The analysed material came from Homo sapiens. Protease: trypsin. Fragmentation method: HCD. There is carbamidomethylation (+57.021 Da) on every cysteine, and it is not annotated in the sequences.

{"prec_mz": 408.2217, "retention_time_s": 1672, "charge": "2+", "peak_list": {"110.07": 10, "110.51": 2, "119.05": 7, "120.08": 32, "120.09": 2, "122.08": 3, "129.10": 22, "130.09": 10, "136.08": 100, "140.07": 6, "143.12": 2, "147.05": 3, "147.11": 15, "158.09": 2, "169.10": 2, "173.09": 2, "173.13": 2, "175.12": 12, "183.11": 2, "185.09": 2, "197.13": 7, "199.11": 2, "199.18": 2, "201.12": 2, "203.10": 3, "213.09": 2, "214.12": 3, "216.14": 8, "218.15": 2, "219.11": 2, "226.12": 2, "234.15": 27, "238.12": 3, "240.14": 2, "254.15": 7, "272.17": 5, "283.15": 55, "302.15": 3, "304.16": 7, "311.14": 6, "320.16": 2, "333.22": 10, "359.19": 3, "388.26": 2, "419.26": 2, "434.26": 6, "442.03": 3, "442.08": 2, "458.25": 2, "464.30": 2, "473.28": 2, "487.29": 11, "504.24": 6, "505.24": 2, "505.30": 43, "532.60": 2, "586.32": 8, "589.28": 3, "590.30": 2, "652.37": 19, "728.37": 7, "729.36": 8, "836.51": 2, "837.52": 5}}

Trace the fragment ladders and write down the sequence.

For the precursor at m/z 408.2217 in charge state 2+, the neutral mass is 814.429 Da.

Starting from water plus a proton (19.018), the y series reads from the C-terminus:
y1 147.11: +128.09 = K
y2 234.15: +87.04 = S
y3 333.22: +99.07 = V
y4 434.26: +101.04 = T
y5 505.30: +71.04 = A
y6 652.37: +147.07 = F
From the last y ion up to MH+: 163.07 = Y

The match is YFATVSK (calculated mass 814.423 Da).

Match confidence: 99%
Peaks accounted for: immonium Y = 136.08, a2 = 283.15, y5 = 505.30, immonium F = 120.08, y2 = 234.15, y1-H2O = 129.10, y6 = 652.37, y1 = 147.11, y5-H2O = 487.29, y3 = 333.22, y1-NH3 = 130.09, y2-H2O = 216.14, y4 = 434.26, b2 = 311.14, int(FAT-H2O) = 302.15, int(ATVS) = 359.19, int(TV-CO) = 173.13, int(TV) = 201.12, int(FAT) = 320.16, int(AT) = 173.09, int(FA) = 219.11, int(TV-H2O) = 183.11